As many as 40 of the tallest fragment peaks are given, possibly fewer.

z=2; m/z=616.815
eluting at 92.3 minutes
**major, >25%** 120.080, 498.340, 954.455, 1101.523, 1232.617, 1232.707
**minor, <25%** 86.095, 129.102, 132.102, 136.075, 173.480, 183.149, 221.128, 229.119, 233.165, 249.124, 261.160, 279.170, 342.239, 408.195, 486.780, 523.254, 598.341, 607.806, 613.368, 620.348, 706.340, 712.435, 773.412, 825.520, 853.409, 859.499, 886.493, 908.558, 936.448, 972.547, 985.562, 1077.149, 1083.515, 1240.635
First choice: KIGDEYFTFI
Chance of being right: 0.90
PTMs: none; Elemental formula: C60H85N11O17; Calculated monoisotopic mass: 1231.6125 Da; Matched intensity: 56%; Bonds covered: 4 of 9; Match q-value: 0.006; Protein: T-complex protein 1 subunit gamma (CCT3, P49368); Residues: 354-363
Peaks accounted for:
  132.102 y1
  279.170 y2
  706.340 b6
  853.409 b7
  954.455 b8
  1101.523 b9
  261.160 y2-H2O
  936.448 b8-H2O
  1083.515 b9-H2O
  607.806 prec-H2O++
  1232.617 prec
  221.128 internal-FT-CO
  249.124 internal-FT
  86.095 imm(L/I)
  120.080 imm(F)
  136.075 imm(Y)

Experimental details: Sampled organism(s): Homo sapiens. Sample conditions: run type: fraction series; strain: SK-N-MC expressing HLA-A*02:01; material: cells; health: Ewing sarcoma; treatment: untreated; extract: HLA class I peptides (bb7.2 immunoprecipitation); fraction: 8. Peptides analyzed as is, no protease digest. The spectra were recorded on Orbitrap Fusion.